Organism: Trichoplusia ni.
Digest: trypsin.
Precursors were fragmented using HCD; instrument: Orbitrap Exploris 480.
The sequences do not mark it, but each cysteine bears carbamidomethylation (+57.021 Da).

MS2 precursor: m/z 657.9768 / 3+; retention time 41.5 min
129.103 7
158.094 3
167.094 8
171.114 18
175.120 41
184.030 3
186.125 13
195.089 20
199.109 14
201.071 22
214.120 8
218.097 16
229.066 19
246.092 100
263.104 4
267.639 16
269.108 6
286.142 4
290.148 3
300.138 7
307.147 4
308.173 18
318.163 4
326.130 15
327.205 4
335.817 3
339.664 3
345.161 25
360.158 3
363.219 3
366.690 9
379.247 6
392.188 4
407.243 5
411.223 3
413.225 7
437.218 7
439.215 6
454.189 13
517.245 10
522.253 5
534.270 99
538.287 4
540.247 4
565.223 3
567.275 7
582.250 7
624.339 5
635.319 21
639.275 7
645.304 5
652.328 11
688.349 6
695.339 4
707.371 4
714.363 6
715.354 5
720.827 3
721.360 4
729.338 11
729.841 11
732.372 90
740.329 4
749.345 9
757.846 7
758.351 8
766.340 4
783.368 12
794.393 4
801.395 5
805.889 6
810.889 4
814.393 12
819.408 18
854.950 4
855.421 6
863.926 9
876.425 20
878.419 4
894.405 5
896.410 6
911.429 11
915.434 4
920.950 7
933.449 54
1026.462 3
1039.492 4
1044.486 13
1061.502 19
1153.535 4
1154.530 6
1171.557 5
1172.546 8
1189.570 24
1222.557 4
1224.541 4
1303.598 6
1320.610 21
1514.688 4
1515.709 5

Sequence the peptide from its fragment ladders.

From precursor m/z 657.9768 and charge 3+, the neutral mass comes to 1970.909 Da.

Reading from the C-terminal end, the y series starts at water plus a proton (19.018):
y1 175.120: +156.102 = R
y2 290.148: +115.028 = D
y3 437.218: +147.070 = F
y4 534.270: +97.052 = P
y5 635.319: +101.049 = T
y6 732.372: +97.053 = P
y7 819.408: +87.036 = S
y8 876.425: +57.017 = G
y9 933.449: +57.024 = G
y10 1061.502: +128.053 = Q
y11 1189.570: +128.068 = Q
y12 1320.610: +131.040 = M
y14 1514.688: +194.078 = perhaps G + H (order unknown)
End of the y ladder to MH+: 457.23 = a stretch of undetermined residues

The b-ion series, read from the N-terminus, with a start of 1.007 (one proton):
b2 246.092: +245.085 = perhaps M + N (order unknown)
b3 345.161: +99.069 = V
b ion 652.328: +307.167 = a stretch of undetermined residues
b ion 783.368: +131.040 = M
b ion 911.429: +128.061 = Q
b ion 1039.492: +128.063 = Q
b ion 1153.535: +114.043 = perhaps N, or G + G

The complement of y 1514.688 lies 113.07 from b 345.161: L/I

Putting the steps together: [245.085]VL[194.078]MQQGGSPTPFDR. This is not a full sequence. L = Leu or Ile.

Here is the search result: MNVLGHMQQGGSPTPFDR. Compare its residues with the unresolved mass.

- MN: calculated 245.083, observed 245.085
- GH: calculated 194.080, observed 194.078
Total: 1970.909 Da calculated, 1970.909 Da from the precursor.

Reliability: near certain
Peak identities: y1 at 175.120, y2 at 290.148, y3 at 437.218, y4 at 534.270, y4²⁺ at 267.639, y5 at 635.319, y5²⁺ at 318.163, y6 at 732.372, y6²⁺ at 366.690, y7 at 819.408, y8 at 876.425, y9 at 933.449, y10 at 1061.502, y11 at 1189.570, y12 at 1320.610, y13²⁺ at 729.338, y14 at 1514.688, y14²⁺ at 757.846, y15²⁺ at 814.393, y16²⁺ at 863.926, y17²⁺ at 920.950, b2 at 246.092, b3 at 345.161, b6 at 652.328, b7 at 783.368, b7²⁺ at 392.188, b8 at 911.429, b9 at 1039.492, b11 at 1153.535, y1-NH3 at 158.094, y4-NH3 at 517.245, y6-H2O at 714.363, y7-H2O at 801.395, y9-H2O at 915.434, y10-NH3 at 1044.486, y10-H2O²⁺ at 522.253, y11-H2O at 1171.557, y11-NH3 at 1172.546, y13-NH3²⁺ at 720.827, y16-NH3²⁺ at 855.421, b2-NH3 at 229.066, b7-NH3 at 766.340, b8-NH3 at 894.405, b10-NH3²⁺ at 540.247, b12-H2O at 1222.557, a2 at 218.097, int GH-CO at 167.094, int LG at 171.114, int NV-CO at 186.125, int GH at 195.089, int PT at 199.109, int NV at 214.120, int FD at 263.104, int HM at 269.108, int SPT at 286.142, int LGH at 308.173, int GHM at 326.130, int NVL at 327.205, int PFD at 360.158, int VLGH at 407.243, int LGHM at 439.215, int GHMQ at 454.189, y13²⁺ iso1 at 729.841, y14²⁺ iso1 at 758.351, b11 iso1 at 1154.530